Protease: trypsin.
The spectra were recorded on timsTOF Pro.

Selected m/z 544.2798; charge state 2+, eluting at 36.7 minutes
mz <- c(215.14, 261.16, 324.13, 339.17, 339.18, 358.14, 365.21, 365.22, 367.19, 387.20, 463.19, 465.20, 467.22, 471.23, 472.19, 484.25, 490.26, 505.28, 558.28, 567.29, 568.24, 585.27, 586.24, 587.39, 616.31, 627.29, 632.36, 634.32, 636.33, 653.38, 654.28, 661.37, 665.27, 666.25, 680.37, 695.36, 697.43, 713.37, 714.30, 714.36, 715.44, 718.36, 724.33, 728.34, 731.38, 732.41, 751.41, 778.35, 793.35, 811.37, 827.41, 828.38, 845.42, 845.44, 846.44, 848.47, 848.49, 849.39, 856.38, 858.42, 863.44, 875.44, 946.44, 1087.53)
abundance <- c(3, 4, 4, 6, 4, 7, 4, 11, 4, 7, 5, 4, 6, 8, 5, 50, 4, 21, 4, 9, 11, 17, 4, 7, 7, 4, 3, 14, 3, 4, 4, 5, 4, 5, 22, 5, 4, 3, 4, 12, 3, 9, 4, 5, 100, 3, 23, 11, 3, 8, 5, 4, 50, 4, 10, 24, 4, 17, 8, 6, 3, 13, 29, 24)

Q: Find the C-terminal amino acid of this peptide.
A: Lysine, i.e. K.

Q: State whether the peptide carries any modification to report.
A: Nope.

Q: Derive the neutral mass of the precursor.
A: 1086.545 Da = 2 × (m/z − 1.00728).

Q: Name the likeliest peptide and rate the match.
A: EINPEMLNK (99%)

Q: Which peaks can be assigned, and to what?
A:
y2 261.16
y4 505.28
y5 634.32
y6 731.38
y7 845.42
b6 714.30
b7 827.41
y5-H2O 616.31
y6-H2O 713.37
y6-NH3 714.36
y7-NH3 828.38
b3-H2O 339.17
a2 215.14
int. PEM 358.14
int. PEML 471.23
int. NPEM 472.19
int. PEMLN 585.27

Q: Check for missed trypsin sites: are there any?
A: Missed sites: 0.

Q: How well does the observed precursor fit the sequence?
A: Calculation gives m/z 544.2762, hence an error of +6.5 ppm.